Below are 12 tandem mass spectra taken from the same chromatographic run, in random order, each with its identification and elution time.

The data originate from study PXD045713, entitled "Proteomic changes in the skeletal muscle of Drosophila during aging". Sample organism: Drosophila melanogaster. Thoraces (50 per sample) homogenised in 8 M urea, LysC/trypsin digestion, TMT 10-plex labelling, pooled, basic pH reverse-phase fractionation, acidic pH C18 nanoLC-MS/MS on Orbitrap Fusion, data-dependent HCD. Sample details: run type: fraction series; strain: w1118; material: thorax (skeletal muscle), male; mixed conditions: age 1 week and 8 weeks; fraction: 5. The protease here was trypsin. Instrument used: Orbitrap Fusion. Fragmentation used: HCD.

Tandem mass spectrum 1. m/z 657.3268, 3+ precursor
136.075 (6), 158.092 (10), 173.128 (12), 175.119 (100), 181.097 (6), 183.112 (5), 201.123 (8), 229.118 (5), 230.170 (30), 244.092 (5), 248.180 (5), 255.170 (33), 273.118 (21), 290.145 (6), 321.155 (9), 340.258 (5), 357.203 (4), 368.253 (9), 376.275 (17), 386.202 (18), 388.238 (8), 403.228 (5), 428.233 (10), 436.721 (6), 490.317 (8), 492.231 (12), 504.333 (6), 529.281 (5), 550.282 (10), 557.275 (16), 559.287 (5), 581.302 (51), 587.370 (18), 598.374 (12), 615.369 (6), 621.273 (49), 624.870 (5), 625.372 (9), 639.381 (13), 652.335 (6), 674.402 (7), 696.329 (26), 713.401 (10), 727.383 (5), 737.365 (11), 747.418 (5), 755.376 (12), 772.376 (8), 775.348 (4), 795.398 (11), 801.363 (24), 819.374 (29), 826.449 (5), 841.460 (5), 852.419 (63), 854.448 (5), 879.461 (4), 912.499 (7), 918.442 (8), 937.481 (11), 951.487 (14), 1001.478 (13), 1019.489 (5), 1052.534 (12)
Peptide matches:
- (tmt)-M(ox)DEPTVTVGVDGSVYR (high)
Peak assignments: {"y1": 175.119, "y5": 581.302, "y6": 696.329, "y7": 795.398, "y8": 852.419, "y9": 951.487, "y10": 1052.534, "b2": 492.231, "b3": 621.273, "b5": 819.374, "b6": 918.442, "b7": 1019.489, "y1-NH3": 158.092, "y2-NH3": 321.155, "b2-CH4SO": 428.233, "b3-CH4SO": 557.275, "b5-CH4SO": 755.376, "b5-H2O": 801.363, "b6-CH4SO": 854.448, "b7-H2O": 1001.478, "TV-CO internal": 173.128, "TV-H2O internal": 183.112, "TV internal": 201.123, "Y immonium": 136.075, "intact tag": 230.170}
Elution time: 57.6 minutes

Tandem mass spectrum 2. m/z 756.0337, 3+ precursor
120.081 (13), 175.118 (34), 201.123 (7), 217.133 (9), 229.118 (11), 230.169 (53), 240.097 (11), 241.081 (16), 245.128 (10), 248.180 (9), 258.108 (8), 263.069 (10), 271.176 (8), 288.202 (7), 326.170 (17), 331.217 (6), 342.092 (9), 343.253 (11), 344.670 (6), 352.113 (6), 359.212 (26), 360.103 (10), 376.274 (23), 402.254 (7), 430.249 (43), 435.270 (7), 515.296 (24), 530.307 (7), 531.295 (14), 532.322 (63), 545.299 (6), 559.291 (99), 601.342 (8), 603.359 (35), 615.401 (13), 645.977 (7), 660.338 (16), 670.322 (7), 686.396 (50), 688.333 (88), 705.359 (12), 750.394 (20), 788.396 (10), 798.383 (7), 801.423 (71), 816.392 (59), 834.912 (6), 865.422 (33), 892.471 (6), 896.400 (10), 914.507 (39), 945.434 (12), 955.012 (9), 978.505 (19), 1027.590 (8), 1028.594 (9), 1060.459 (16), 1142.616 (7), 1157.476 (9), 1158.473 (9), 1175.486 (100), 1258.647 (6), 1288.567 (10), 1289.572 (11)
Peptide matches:
- (tmt)-EAEEQEDDLLDM(ox)APFLR (fairly high)
Peak assignments: {"y1": 175.118, "y2": 288.202, "y3": 435.270, "y4": 532.322, "y5": 603.359, "y6": 750.394, "y7": 865.422, "y8": 978.505, "b1": 359.212, "b2": 430.249, "b3": 559.291, "b4": 688.333, "b5": 816.392, "b6": 945.434, "b7": 1060.459, "b8": 1175.486, "b9": 1288.567, "y2-NH3": 271.176, "y4-NH3": 515.296, "y6-CH4SO": 686.396, "y7-CH4SO": 801.423, "y8-CH4SO": 914.507, "y9-CH4SO": 1027.590, "y10-CH4SO": 1142.616, "b4-H2O": 670.322, "b5-H2O": 798.383, "b8-H2O": 1157.476, "a1": 331.217, "a2": 402.254, "a3": 531.295, "a4": 660.338, "a5": 788.396, "DL-CO internal": 201.123, "PF-CO internal": 217.133, "DL internal": 229.118, "EQ-H2O internal": 240.097, "PF internal": 245.128, "EQ internal": 258.108, "DM(ox) internal": 263.069, "EDD-H2O internal": 342.092, "EDD internal": 360.103, "F immonium": 120.081, "intact tag": 230.169, "y9-CH4SO isotope": 1028.594, "b8-H2O isotope": 1158.473, "b9 isotope": 1289.572}
Elution time: 100.3 minutes

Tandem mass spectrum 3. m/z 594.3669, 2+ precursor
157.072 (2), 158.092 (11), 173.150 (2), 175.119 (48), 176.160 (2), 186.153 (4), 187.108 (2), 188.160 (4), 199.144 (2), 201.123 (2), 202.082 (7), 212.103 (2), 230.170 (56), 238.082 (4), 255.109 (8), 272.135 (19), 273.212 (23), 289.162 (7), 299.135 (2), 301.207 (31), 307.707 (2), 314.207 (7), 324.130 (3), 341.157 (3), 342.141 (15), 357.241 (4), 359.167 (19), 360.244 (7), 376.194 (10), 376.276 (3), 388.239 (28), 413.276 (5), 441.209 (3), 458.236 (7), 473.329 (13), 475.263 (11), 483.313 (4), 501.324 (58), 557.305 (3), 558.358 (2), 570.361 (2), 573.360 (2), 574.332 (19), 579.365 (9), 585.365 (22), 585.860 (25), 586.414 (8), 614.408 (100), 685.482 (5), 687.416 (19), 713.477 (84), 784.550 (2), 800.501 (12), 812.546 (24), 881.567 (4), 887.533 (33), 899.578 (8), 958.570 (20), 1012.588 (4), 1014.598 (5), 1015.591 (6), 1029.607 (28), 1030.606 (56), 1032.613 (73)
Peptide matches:
- (tmt)-ASLIVVSNR (high)
Peak assignments: {"y1": 175.119, "y2": 289.162, "y3": 376.194, "y4": 475.263, "y5": 574.332, "y6": 687.416, "y7": 800.501, "y8": 887.533, "b1": 301.207, "b2": 388.239, "b3": 501.324, "b4": 614.408, "b5": 713.477, "b6": 812.546, "b7": 899.578, "y1-NH3": 158.092, "y2-NH3": 272.135, "y3-NH3": 359.167, "y4-NH3": 458.236, "y5-NH3": 557.305, "b3-H2O": 483.313, "b7-H2O": 881.567, "a1": 273.212, "a2": 360.244, "a3": 473.329, "a4": 586.414, "a5": 685.482, "a6": 784.550, "parent-H2O++": 585.365, "parent-NH3++": 585.860, "VS internal": 187.108, "VV internal": 199.144, "SL internal": 201.123, "SN internal": 202.082, "SLI internal": 314.207, "SLIV internal": 413.276, "intact tag": 230.170}
Elution time: 54.1 minutes

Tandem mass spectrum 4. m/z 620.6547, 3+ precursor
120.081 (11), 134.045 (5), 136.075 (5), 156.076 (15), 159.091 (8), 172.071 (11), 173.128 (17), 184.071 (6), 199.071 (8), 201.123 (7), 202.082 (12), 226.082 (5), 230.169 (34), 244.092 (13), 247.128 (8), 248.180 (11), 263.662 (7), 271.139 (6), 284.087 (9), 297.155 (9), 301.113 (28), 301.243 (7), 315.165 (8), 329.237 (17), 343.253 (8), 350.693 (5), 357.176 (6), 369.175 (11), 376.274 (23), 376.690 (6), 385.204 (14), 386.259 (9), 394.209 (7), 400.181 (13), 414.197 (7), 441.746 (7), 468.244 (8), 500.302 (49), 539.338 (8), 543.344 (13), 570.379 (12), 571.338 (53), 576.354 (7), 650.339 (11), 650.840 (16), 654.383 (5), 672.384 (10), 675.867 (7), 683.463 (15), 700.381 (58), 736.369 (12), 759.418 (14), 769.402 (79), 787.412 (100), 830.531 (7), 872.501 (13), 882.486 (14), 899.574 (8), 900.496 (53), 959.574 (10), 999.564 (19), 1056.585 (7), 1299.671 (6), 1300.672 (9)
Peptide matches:
- (tmt)-VGNAESIVGNEINSID (high)
Peak assignments: {"y1": 134.045, "y2": 247.128, "b1": 329.237, "b2": 386.259, "b3": 500.302, "b4": 571.338, "b5": 700.381, "b6": 787.412, "b7": 900.496, "b8": 999.564, "b9": 1056.585, "b11": 1299.671, "b6-H2O": 769.402, "b7-H2O": 882.486, "a1": 301.243, "a4": 543.344, "a5": 672.384, "a6": 759.418, "a7": 872.501, "GN internal": 172.071, "SI-CO internal": 173.128, "NS-H2O internal": 184.071, "SI internal": 201.123, "NS internal": 202.082, "NE-H2O internal": 226.082, "NE internal": 244.092, "VGN internal": 271.139, "INS-H2O internal": 297.155, "GNE internal": 301.113, "INS internal": 315.165, "NEI internal": 357.176, "VGNE internal": 400.181, "GNEI internal": 414.197, "intact tag": 230.169, "b11 isotope": 1300.672}
Elution time: 89.0 minutes

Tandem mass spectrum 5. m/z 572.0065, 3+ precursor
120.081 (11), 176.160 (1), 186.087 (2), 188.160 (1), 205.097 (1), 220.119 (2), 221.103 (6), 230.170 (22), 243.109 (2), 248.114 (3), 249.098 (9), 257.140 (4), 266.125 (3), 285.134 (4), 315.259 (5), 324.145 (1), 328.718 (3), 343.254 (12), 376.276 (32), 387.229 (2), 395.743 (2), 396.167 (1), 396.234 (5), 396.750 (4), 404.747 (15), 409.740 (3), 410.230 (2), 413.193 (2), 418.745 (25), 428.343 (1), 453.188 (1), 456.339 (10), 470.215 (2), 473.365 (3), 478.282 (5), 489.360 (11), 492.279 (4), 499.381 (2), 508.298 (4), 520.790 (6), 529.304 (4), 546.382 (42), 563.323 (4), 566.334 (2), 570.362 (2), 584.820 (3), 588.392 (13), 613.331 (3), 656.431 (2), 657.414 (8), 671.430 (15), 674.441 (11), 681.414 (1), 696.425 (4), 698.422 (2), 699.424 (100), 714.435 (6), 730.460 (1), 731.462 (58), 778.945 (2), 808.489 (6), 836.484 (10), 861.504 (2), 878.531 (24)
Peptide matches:
- (tmt)-LLDQHFGQGLK(tmt) (high)
Peak assignments: {"y1": 376.276, "y2": 489.360, "y3": 546.382, "y4": 674.441, "y5": 731.462, "y6": 878.531, "y7++": 508.298, "b1": 343.254, "b2": 456.339, "b4": 699.424, "b5": 836.484, "b5++": 418.745, "b6++": 492.279, "b7++": 520.790, "b8++": 584.820, "b9++": 613.331, "y4-H2O": 656.431, "y4-NH3": 657.414, "y5-NH3": 714.435, "y6-NH3": 861.504, "b4-H2O": 681.414, "b5-H2O++": 409.740, "b5-NH3++": 410.230, "a1": 315.259, "a2": 428.343, "a4": 671.430, "a5": 808.489, "parent-NH3+++": 566.334, "GQ internal": 186.087, "FG internal": 205.097, "GQG internal": 243.109, "HF-CO internal": 257.140, "QH internal": 266.125, "HF internal": 285.134, "QHF internal": 413.193, "QHFG internal": 470.215, "F immonium": 120.081, "intact tag": 230.170}
Elution time: 71.2 minutes

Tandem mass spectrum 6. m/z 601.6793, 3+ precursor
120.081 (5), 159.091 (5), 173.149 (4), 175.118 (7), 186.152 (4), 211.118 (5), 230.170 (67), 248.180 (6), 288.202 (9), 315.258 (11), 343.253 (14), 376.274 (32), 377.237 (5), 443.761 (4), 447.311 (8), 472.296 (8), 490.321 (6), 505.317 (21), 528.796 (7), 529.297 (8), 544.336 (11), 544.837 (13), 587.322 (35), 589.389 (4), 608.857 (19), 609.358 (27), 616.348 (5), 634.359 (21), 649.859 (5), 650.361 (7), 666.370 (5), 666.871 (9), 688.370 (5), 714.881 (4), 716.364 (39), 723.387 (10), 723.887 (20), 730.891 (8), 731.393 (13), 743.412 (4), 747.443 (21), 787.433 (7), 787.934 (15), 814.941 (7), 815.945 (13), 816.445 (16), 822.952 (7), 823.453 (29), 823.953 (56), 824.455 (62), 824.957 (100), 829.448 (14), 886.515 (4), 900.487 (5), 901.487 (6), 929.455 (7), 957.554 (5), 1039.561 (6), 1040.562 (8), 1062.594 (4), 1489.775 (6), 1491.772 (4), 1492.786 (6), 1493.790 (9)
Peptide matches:
- (tmt)-IEDEIARLEEK(tmt) (high)
Peak assignments: {"y1": 376.274, "y2": 505.317, "y3": 634.359, "y4": 747.443, "y7++": 544.336, "y8++": 608.857, "y9++": 666.370, "y10++": 730.891, "b1": 343.253, "b2": 472.296, "b3": 587.322, "b4": 716.364, "b5": 829.448, "b6": 900.487, "b7++": 528.796, "b9++": 649.859, "y3-H2O": 616.348, "y5-NH3": 886.515, "y5-NH3++": 443.761, "y6-NH3": 957.554, "b7-NH3": 1039.561, "a1": 315.258, "a4": 688.370, "intact tag": 230.170, "b7++ isotope": 529.297, "y7++ isotope": 544.837, "y8++ isotope": 609.358, "b9++ isotope": 650.361, "y9++ isotope": 666.871, "y10++ isotope": 731.393}
Elution time: 81.5 minutes

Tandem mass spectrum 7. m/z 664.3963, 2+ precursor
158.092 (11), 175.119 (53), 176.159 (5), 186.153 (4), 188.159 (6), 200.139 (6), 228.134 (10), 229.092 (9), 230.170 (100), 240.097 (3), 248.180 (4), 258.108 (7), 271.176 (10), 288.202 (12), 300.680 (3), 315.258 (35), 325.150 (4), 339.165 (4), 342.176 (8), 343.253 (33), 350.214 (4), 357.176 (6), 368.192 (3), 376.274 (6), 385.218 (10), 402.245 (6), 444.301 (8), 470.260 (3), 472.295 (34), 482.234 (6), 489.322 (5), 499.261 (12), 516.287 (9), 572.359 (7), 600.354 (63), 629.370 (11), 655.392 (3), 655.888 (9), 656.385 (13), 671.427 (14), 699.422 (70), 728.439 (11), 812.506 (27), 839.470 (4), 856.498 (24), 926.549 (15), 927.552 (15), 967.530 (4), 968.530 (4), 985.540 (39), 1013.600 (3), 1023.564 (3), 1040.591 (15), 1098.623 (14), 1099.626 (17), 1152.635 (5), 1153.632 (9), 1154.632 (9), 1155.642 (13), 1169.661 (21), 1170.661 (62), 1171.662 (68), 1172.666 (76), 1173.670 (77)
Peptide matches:
- (tmt)-IEQVINNLR (high)
Peak assignments: {"y1": 175.119, "y2": 288.202, "y3": 402.245, "y4": 516.287, "y5": 629.370, "y6": 728.439, "y7": 856.498, "y8": 985.540, "b1": 343.253, "b2": 472.295, "b3": 600.354, "b4": 699.422, "b5": 812.506, "b6": 926.549, "b7": 1040.591, "y1-NH3": 158.092, "y2-NH3": 271.176, "y3-NH3": 385.218, "y4-NH3": 499.261, "y7-NH3": 839.470, "y8-H2O": 967.530, "b7-NH3": 1023.564, "a1": 315.258, "a2": 444.301, "a3": 572.359, "a4": 671.427, "parent-H2O++": 655.392, "parent-NH3++": 655.888, "QV-CO internal": 200.139, "QV internal": 228.134, "NN internal": 229.092, "EQ-H2O internal": 240.097, "EQ internal": 258.108, "EQV-H2O internal": 339.165, "INN internal": 342.176, "EQV internal": 357.176, "EQVI internal": 470.260, "intact tag": 230.170, "parent-NH3++ isotope": 656.385, "b6 isotope": 927.552, "y8-H2O isotope": 968.530}
Elution time: 82.0 minutes

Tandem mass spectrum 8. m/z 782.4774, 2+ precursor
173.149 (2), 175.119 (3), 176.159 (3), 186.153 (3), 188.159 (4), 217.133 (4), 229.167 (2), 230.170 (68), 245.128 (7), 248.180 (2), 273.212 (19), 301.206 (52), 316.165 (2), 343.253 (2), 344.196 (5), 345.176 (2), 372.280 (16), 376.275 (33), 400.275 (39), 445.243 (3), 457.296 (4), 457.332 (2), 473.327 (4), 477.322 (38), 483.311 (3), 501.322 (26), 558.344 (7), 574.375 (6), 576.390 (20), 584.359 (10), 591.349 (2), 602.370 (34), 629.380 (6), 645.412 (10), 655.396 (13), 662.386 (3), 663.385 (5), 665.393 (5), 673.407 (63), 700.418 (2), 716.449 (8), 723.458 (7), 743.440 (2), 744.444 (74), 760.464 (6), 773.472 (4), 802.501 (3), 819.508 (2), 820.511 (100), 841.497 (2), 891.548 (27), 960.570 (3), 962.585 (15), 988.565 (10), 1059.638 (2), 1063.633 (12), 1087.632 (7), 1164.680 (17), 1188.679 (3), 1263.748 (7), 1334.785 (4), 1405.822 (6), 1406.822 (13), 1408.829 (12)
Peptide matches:
- (tmt)-AVTTAAPFVTK(tmt) (high)
Peak assignments: {"y1": 376.275, "y2": 477.322, "y3": 576.390, "y4": 723.458, "y5": 820.511, "y6": 891.548, "y7": 962.585, "y8": 1063.633, "y9": 1164.680, "y10": 1263.748, "b1": 301.206, "b2": 400.275, "b3": 501.322, "b4": 602.370, "b5": 673.407, "b6": 744.444, "b7": 841.497, "b8": 988.565, "b9": 1087.632, "b10": 1188.679, "y5-H2O": 802.501, "b3-H2O": 483.311, "b4-H2O": 584.359, "b5-H2O": 655.396, "a1": 273.212, "a2": 372.280, "a3": 473.327, "a4": 574.375, "a5": 645.412, "a6": 716.449, "a8": 960.570, "a9": 1059.638, "parent-H2O++": 773.472, "PF-CO internal": 217.133, "PF internal": 245.128, "APF internal": 316.165, "PFV internal": 344.196, "TTAA internal": 345.176, "PFVT internal": 445.243, "intact tag": 230.170}
Elution time: 72.3 minutes

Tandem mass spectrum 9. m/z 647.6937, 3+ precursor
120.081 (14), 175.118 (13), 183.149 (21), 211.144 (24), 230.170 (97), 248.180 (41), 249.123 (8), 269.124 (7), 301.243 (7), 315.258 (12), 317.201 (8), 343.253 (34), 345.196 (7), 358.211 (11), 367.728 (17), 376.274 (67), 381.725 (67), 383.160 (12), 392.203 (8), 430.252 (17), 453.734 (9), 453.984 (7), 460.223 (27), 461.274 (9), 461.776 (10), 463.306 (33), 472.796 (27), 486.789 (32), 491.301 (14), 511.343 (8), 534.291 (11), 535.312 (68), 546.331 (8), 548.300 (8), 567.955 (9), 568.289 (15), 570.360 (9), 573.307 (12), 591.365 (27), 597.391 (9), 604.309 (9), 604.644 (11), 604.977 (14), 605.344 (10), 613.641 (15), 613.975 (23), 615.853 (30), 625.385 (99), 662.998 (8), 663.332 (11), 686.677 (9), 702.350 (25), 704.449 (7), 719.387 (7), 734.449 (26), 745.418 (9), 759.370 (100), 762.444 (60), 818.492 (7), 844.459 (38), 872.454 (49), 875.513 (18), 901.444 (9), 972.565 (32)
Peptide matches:
- (tmt)-DDIEGLPPGGGLQSK(tmt) (high)
Peak assignments: {"y1": 376.274, "y2": 463.306, "y3": 591.365, "y4": 704.449, "y6": 818.492, "y7": 875.513, "y8": 972.565, "y8++": 486.789, "y9++": 535.312, "b1": 345.196, "b2": 460.223, "b3": 573.307, "b4": 702.350, "b5": 759.370, "b6": 872.454, "a1": 317.201, "a6": 844.459, "PGGG internal": 269.124, "intact tag": 230.170}
Elution time: 67.0 minutes

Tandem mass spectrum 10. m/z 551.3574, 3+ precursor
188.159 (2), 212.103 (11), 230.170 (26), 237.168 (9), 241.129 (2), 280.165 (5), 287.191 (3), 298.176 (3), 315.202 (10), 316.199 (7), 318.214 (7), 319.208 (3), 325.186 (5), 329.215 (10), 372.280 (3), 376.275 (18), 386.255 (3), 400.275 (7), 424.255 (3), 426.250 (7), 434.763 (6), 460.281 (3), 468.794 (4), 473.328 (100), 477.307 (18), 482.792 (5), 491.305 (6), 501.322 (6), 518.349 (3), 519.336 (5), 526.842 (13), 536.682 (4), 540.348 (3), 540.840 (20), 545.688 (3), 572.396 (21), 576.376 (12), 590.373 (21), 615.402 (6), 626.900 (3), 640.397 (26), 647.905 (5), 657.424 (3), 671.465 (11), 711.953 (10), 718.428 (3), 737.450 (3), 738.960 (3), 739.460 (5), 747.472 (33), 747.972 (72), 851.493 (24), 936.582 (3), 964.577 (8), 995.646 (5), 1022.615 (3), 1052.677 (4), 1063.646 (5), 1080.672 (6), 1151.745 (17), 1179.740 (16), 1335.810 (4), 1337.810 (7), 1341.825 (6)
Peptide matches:
- (tmt)-GITRPNIVVPK(tmt) (high)
Peak assignments: {"y1": 376.275, "y2": 473.328, "y2++": 237.168, "y3": 572.396, "y4": 671.465, "y7": 995.646, "y8": 1151.745, "y8++": 576.376, "y9++": 626.900, "b1": 287.191, "b2": 400.275, "b3": 501.322, "b4": 657.424, "b4++": 329.215, "b6++": 434.763, "b7++": 491.305, "b8": 1080.672, "b8++": 540.840, "b9": 1179.740, "b9++": 590.373, "b4-NH3": 640.397, "b5-NH3": 737.450, "b6-NH3": 851.493, "b6-NH3++": 426.250, "b7-NH3": 964.577, "b7-NH3++": 482.792, "b8-NH3": 1063.646, "a2": 372.280, "a8": 1052.677, "parent-NH3+++": 545.688, "PN internal": 212.103, "PNI internal": 325.186, "PNIV internal": 424.255, "intact tag": 230.170}
Elution time: 59.4 minutes

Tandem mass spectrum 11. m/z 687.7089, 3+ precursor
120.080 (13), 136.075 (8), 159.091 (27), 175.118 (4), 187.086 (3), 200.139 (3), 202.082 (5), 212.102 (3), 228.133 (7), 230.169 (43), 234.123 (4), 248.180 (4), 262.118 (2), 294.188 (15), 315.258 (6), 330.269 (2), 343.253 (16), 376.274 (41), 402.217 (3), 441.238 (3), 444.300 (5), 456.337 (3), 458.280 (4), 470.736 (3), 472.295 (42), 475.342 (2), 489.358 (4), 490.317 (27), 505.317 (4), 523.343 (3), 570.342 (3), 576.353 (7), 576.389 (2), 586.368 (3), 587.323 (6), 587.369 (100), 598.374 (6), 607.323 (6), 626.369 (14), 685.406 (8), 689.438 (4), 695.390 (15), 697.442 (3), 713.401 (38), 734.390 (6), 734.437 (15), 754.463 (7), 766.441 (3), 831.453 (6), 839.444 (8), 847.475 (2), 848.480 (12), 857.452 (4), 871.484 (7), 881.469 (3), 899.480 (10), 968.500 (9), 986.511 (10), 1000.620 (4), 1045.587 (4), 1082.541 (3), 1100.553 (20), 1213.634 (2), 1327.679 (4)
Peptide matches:
- (tmt)-LEPGSWSNLNFPNK(tmt) (high)
Peak assignments: {"y1": 376.274, "y2": 490.317, "y3": 587.369, "y3++": 294.188, "y4": 734.437, "y5": 848.480, "b1": 343.253, "b2": 472.295, "b4": 626.369, "b5": 713.401, "b6": 899.480, "b7": 986.511, "b8": 1100.553, "b9": 1213.634, "b10": 1327.679, "y3-NH3": 570.342, "y5-NH3": 831.453, "b5-H2O": 695.390, "b6-H2O": 881.469, "b7-H2O": 968.500, "b8-H2O": 1082.541, "a1": 315.258, "a2": 444.300, "a4": 598.374, "a5": 685.406, "a6": 871.484, "NL-CO internal": 200.139, "SN internal": 202.082, "PN internal": 212.102, "NL internal": 228.133, "NF-CO internal": 234.123, "NF internal": 262.118, "F immonium": 120.080, "W immonium": 159.091, "intact tag": 230.169}
Elution time: 100.5 minutes

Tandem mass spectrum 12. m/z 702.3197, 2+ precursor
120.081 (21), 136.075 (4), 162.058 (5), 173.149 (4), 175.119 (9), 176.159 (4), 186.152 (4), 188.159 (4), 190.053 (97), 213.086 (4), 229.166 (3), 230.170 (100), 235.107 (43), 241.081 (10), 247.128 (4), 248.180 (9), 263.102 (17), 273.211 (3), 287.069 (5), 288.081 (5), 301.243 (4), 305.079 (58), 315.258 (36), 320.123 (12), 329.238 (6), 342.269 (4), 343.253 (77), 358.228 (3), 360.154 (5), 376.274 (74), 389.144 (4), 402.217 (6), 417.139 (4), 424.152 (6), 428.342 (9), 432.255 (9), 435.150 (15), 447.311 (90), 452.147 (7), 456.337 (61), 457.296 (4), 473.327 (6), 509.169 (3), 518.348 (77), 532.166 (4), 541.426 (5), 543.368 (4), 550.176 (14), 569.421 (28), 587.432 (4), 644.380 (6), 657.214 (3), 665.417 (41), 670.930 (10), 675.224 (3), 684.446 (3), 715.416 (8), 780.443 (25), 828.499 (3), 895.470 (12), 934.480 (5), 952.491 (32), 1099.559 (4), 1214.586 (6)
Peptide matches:
- (ac)-M(ox)DFGDDFAAK(tmt) (high)
Peak assignments: {"y1": 376.274, "y2": 447.311, "y3": 518.348, "y4": 665.417, "y5": 780.443, "y6": 895.470, "y7": 952.491, "y8": 1099.559, "y9": 1214.586, "b1": 190.053, "b2": 305.079, "b3": 452.147, "b4": 509.169, "y7-H2O": 934.480, "b2-CH4SO": 241.081, "b2-H2O": 287.069, "b6-CH4SO": 675.224, "a1": 162.058, "a3": 424.152, "DF-CO internal": 235.107, "DF internal": 263.102, "GDD internal": 288.081, "DFG internal": 320.123, "DFGD internal": 435.150, "F immonium": 120.081, "intact tag": 230.170}
Elution time: 77.5 minutes